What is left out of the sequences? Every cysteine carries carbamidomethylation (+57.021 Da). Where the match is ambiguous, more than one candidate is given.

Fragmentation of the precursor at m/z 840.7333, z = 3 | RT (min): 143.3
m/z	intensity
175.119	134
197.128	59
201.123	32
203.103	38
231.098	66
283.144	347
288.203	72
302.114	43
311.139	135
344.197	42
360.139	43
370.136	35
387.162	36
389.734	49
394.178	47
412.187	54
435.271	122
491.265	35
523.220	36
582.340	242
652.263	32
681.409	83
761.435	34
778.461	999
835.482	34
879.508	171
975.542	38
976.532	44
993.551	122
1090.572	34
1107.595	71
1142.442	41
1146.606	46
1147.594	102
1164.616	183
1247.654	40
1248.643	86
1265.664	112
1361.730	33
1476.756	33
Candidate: FYTEEGNWDLTGNNTPVFFIR [high]
Modifications: none
Molecular formula: C117H162N28O35
Calculated mass: 2519.1757 Da
Precursor mass error: +0.9 ppm
Fragment assignments:
175.119	134	y1
197.128	59	int(PV)
201.123	32	none
203.103	38	int(TE-CO)
231.098	66	int(TE)
283.144	347	a2
288.203	72	y2
302.114	43	int(WD)
311.139	135	b2
344.197	42	int(PVF)
360.139	43	int(TEE)
370.136	35	none
387.162	36	int(TGNN)
389.734	49	y6(2+)
394.178	47	b3-H2O
412.187	54	b3
435.271	122	y3
491.265	35	int(PVFF)
523.220	36	b4-H2O
582.340	242	y4
652.263	32	b5-H2O
681.409	83	y5
761.435	34	y6-NH3
778.461	999	y6
835.482	34	none
879.508	171	y7
975.542	38	y8-H2O
976.532	44	y8-NH3
993.551	122	y8
1090.572	34	y9-NH3
1107.595	71	y9
1142.442	41	b9
1146.606	46	y10-H2O
1147.594	102	y10-NH3
1164.616	183	y10
1247.654	40	y11-H2O
1248.643	86	y11-NH3
1265.664	112	y11
1361.730	33	y12-NH3
1476.756	33	y13-NH3

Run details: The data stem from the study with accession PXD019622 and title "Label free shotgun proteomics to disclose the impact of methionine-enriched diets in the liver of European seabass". The sample derives from Dicentrarchus labrax. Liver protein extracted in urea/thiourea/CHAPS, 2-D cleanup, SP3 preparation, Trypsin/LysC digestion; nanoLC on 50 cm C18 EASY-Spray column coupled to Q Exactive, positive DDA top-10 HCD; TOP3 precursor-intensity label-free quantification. For digestion, trypsin was used. What were the spectra measured on? Q Exactive.